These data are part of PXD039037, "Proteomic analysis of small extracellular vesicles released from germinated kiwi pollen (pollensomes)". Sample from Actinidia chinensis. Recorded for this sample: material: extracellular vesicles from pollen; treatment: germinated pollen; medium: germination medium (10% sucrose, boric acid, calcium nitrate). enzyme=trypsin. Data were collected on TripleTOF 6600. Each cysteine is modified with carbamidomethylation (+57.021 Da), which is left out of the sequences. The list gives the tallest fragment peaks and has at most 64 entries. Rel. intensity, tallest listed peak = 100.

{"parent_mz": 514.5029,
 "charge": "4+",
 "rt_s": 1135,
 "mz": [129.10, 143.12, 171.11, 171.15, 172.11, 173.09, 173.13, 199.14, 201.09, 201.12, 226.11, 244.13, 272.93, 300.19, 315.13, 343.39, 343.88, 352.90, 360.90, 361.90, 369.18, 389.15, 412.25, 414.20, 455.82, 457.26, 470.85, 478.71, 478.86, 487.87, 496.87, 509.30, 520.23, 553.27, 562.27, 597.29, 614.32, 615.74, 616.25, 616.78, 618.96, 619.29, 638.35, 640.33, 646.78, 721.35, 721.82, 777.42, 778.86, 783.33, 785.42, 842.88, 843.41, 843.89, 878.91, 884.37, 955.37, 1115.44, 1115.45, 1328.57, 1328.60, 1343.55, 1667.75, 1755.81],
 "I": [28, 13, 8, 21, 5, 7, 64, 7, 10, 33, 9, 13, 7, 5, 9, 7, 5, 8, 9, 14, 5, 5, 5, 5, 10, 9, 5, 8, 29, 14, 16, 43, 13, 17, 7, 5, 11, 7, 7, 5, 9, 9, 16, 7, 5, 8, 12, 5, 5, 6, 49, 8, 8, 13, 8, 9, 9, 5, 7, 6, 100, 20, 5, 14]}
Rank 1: TVVAENLPDDHSHHNLEK, probability 0.90
Modifications: none; Chemical formula: C87H135N27O31; Calculated monoisotopic mass: 2053.9817 Da; Error: +0.4 ppm; Intensity explained: 38%; Cleavages seen: 7 of 17; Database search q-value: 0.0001
Peaks accounted for: 640.33: y5; 777.42: y6; 1328.60: y11; 721.35: y12++; 842.88: y14++; 562.27: y14+++; 1755.81: y15; 618.96: y16+++; 201.12: b2; 300.19: b3; 614.32: b6; 129.10: y1-H2O; 1667.75: y14-NH3; 597.29: b6-NH3; 173.13: a2; 315.13: internal-AEN; 414.20: internal-VAEN